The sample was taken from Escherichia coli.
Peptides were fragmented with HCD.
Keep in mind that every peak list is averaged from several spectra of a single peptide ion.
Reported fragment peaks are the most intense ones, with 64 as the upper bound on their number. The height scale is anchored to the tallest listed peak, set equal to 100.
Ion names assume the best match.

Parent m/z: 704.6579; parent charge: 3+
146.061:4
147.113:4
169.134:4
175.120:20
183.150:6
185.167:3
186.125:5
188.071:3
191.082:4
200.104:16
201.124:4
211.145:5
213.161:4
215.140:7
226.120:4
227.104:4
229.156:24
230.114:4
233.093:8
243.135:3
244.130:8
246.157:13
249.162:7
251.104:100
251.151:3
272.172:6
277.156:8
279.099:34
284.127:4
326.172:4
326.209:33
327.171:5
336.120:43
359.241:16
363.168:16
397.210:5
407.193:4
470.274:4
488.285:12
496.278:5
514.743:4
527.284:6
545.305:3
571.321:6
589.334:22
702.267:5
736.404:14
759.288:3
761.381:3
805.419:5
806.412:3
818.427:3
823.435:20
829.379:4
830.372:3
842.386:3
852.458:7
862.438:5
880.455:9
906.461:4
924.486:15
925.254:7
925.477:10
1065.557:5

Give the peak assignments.
175.120 -> y1+, 201.124 -> VT internal, 215.140 -> EL-CO internal, 226.120 -> VGS-H2O internal, 243.135 -> EL internal, 244.130 -> VGS internal, 246.157 -> y2+, 251.104 -> a2+, 279.099 -> b2+, 336.120 -> b3+, 359.241 -> y3+, 470.274 -> y4-H2O+, 488.285 -> y4+, 571.321 -> y5-H2O+, 589.334 -> y5+, 736.404 -> y6+, 805.419 -> y7-H2O+, 806.412 -> y7-NH3+, 823.435 -> y7+, 924.486 -> y8+, 925.477 -> y8+ iso1

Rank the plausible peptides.
DYGVGSD(mmts)VYSVTSFTELAR
Reliability: confident
Other possibilities: none in contention

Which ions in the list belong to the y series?
y1, y2, y3, y4, y5, y6, y7 and y8.

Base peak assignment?
m/z 251.104 is assigned as a2+, that is, the first 2 residues (DY), charge 1+, minus CO.

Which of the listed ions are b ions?
b2 and b3.

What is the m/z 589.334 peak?
Ion y5+ is the peak at m/z 589.334: the last 5 residues (TELAR), charge 1+.